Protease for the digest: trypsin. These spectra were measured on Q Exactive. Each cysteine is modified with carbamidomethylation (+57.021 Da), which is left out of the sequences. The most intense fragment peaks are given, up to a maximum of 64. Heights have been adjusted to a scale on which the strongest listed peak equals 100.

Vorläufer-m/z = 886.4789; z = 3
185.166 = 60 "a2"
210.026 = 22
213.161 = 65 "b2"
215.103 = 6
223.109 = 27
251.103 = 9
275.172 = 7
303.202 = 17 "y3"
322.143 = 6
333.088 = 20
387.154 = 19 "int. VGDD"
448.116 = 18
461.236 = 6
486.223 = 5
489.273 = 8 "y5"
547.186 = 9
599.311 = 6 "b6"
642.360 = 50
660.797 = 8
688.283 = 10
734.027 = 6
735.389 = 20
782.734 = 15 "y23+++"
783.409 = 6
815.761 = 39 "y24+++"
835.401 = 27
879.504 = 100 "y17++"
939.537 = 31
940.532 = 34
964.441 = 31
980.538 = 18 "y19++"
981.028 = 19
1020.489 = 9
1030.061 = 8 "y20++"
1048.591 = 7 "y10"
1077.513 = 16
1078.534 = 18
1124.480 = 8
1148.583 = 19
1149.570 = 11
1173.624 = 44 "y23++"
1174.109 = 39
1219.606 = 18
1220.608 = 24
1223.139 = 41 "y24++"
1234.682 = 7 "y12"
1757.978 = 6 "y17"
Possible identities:
1. LVVGDDVSDPKQGISVANKFVADGVK [fairly confident]
Modifications: none | Elemental formula: C117H193N31O39 | Calculated mass: 2656.4072 Da | Precursor error: +2.9 ppm | Explained intensity: 46% | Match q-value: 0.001 | Observed mass: 2656.415 Da | Residues the ladder does not order: L1-V2, G4-D6, S8-D9, P10-I14, S15-V16, A17-V21, A22-D23, G24-K26
Likely co-fragmented peptide: SYAGKIDGDSESQVAAIETCIADGAK/3 at m/z 886.08, with 251.10 b2; 275.17 y3; 322.14 b3; 461.24 y5; 835.40 y8; 964.44 y9; 1219.61 y12